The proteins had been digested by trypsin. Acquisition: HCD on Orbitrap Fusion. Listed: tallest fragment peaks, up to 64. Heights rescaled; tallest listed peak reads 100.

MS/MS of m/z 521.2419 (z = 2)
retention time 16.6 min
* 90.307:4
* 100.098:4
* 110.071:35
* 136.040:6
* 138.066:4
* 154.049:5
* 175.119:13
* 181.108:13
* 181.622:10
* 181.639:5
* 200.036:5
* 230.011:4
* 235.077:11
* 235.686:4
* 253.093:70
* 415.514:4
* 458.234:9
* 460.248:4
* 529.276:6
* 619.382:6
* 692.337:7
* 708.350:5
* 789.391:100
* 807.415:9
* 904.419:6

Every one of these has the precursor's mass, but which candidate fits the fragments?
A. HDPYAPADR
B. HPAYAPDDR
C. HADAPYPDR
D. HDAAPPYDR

Answer: A, HDPYAPADR. The b and y ion matches total 7 for A, 2 for B, 2 for C and 4 for D.

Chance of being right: 99%
Peaks accounted for:
110.071,imm H
175.119,y(1)
253.093,b(2)
458.234,y(4)
529.276,y(5)
692.337,y(6)
789.391,y(7)
904.419,y(8)